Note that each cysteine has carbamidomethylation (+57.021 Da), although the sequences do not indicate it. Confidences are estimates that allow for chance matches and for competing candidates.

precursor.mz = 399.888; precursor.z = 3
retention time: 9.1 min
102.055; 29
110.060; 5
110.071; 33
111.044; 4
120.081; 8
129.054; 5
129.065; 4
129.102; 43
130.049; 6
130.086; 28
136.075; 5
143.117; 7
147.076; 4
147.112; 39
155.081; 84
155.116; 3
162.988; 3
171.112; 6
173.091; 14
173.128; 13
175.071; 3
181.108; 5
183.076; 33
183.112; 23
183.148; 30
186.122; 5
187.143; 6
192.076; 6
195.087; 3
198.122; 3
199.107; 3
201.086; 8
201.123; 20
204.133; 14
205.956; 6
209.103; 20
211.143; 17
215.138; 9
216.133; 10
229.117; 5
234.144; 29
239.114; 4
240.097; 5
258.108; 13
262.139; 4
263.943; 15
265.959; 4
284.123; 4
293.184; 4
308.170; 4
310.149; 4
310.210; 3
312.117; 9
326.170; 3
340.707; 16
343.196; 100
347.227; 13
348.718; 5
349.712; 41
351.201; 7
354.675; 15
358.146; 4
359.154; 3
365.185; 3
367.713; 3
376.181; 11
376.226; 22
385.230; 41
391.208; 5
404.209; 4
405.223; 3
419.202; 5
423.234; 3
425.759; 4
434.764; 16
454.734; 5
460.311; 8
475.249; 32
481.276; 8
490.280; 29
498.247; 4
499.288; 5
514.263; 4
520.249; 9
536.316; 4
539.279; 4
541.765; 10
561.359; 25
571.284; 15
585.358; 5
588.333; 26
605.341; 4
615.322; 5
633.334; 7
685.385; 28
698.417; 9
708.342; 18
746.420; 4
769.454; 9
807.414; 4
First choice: EAEVAHTLLSK
Estimated confidence: very high
Other possibilities: none
PTMs: none; Formula: C52H88N14O18; Calculated monoisotopic mass: 1196.6401 Da; Share of listed intensity explained: 41%; Cleavages seen: 9 of 10; Protein match: SH3 domain-containing protein (DDB_G0271812, Q55AN3); Residues: 118-128; Order taken from the database: E1-A2
Annotation:
a1	102.055
immonium H	110.071
y1-H2O	129.102
y1-NH3	130.086
y1	147.112
a2	173.091
b2-H2O	183.076
b2	201.086
y2-H2O	216.133
y2	234.144
int. VAH	308.170
int. AHT	310.149
b3-H2O	312.117
y6-H2O 2+	340.707
y3	347.227
y6 2+	349.712
y7-H2O 2+	376.226
y7 2+	385.230
int. AHTL	423.234
y8-H2O 2+	425.759
y8 2+	434.764
y4	460.311
y9-H2O 2+	490.280
y9 2+	499.288
y5	561.359
y6	698.417
y7	769.454

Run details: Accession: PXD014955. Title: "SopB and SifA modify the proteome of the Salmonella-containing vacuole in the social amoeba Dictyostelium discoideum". Species in the dataset: Dictyostelium discoideum and Salmonella enterica subsp. enterica serovar Typhimurium str. 14028S. Experimental condition: fraction: gel slice 5. The proteins were cleaved with trypsin. Acquisition: HCD on Q Exactive.